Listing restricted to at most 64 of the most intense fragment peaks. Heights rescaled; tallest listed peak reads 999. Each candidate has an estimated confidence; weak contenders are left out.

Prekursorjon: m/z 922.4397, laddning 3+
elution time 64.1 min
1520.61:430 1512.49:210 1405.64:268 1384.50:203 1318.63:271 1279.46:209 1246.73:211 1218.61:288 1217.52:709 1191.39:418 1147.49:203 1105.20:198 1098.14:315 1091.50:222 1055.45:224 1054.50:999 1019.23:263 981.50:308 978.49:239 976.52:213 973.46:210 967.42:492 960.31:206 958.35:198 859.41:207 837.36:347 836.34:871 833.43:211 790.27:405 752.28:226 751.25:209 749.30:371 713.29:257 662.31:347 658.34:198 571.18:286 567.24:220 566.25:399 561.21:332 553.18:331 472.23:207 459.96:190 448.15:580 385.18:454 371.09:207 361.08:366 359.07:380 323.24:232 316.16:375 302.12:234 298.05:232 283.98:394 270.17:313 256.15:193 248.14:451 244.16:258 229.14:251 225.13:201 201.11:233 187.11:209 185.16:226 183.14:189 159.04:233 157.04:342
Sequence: GVLDSVTDQDSKDSTYSMSSTLSLTK, probability 0.99
Modified residues: none | Molecular formula: C114H189N29O48S | Monoisotopic mass: 2764.2960 Da | Intensity explained: 54% | Measured neutral mass: 2764.297 Da | Stretches of unproven order: G1-V2, T7-K12, T25-K26
Marked peaks:
1520.61:430(y14) 1512.49:210(n/a) 1405.64:268(y13) 1384.50:203(n/a) 1318.63:271(y12) 1279.46:209(n/a) 1246.73:211(n/a) 1218.61:288(y11 isotope) 1217.52:709(y11) 1191.39:418(y22^2+) 1147.49:203(y21^2+) 1105.20:198(n/a) 1098.14:315(y20^2+) 1091.50:222(n/a) 1055.45:224(y10 isotope) 1054.50:999(y10) 1019.23:263(n/a) 981.50:308(n/a) 978.49:239(n/a) 976.52:213(n/a) 973.46:210(n/a) 967.42:492(y9) 960.31:206(n/a) 958.35:198(n/a) 859.41:207(y16-H2O^2+) 837.36:347(y8 isotope) 836.34:871(y8) 833.43:211(n/a) 790.27:405(n/a) 752.28:226(y14-NH3^2+ or y14-H2O^2+) 751.25:209(n/a) 749.30:371(y7) 713.29:257(n/a) 662.31:347(y6) 658.34:198(n/a) 571.18:286(b6) 567.24:220(n/a) 566.25:399(n/a) 561.21:332(y5) 553.18:331(b6-H2O) 472.23:207(b5) 459.96:190(n/a) 448.15:580(y4) 385.18:454(b4) 371.09:207(n/a) 361.08:366(y3) 359.07:380(n/a) 323.24:232(n/a) 316.16:375(n/a) 302.12:234(n/a) 298.05:232(n/a) 283.98:394(n/a) 270.17:313(b3) 256.15:193(n/a) 248.14:451(y2) 244.16:258(n/a) 229.14:251(n/a) 225.13:201(n/a) 201.11:233(n/a) 187.11:209(n/a) 185.16:226(n/a) 183.14:189(n/a) 159.04:233(n/a) 157.04:342(b2)

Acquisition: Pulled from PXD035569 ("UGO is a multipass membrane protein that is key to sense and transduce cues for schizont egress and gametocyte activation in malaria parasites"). Organism of origin: Plasmodium berghei ANKA. Proteins were subjected to digestion with trypsin. MS/MS acquired on Orbitrap Fusion Lumos. Fragment tolerance: 0.5 m/z.